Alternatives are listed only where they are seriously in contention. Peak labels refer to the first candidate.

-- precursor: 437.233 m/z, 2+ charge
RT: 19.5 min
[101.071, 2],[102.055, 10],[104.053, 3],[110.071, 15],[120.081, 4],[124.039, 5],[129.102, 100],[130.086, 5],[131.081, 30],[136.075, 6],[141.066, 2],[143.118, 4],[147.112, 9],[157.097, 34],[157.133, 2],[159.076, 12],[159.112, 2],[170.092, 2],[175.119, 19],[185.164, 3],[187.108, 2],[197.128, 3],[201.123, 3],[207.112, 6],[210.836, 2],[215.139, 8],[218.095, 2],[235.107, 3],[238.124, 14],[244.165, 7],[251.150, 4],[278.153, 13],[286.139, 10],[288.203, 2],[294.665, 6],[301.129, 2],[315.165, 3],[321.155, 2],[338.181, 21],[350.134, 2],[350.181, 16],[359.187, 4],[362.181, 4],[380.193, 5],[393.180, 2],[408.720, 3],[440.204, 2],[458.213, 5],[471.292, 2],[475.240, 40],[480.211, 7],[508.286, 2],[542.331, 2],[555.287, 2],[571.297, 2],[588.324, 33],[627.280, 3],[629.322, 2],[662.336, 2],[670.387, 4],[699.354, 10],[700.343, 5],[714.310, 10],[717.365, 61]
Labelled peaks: 102.055 [immonium E], 110.071 [immonium H], 129.102 [a2], 136.075 [immonium Y], 157.097 [b2], 175.119 [y1], 251.150 [int(IH)], 286.139 [b3], 294.665 [y4^2+], 301.129 [int(HY)], 321.155 [y2-NH3], 338.181 [y2], 359.187 [y5^2+], 362.181 [int(EIH-H2O)], 380.193 [int(EIH)], 408.720 [y6^2+], 458.213 [y3-NH3], 475.240 [y3], 571.297 [y4-NH3], 588.324 [y4], 700.343 [y5-NH3], 717.365 [y5]
Top candidate: GVEIHYR, high, 99%
Mods: none
Monoisotopic mass: 872.4505 Da
Explained intensity: 64%
Bonds covered: 6 of 6
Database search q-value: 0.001
Protein: Uncharacterized protein LOC116292849 (LOC116292849, A0A6P8HTP1)
Measured neutral mass: 872.451 Da
Specificity: one end was not made by the enzyme

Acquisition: Organism(s): Actinia fragacea. Digestion: trypsin. Acquisition instrument: Q Exactive HF.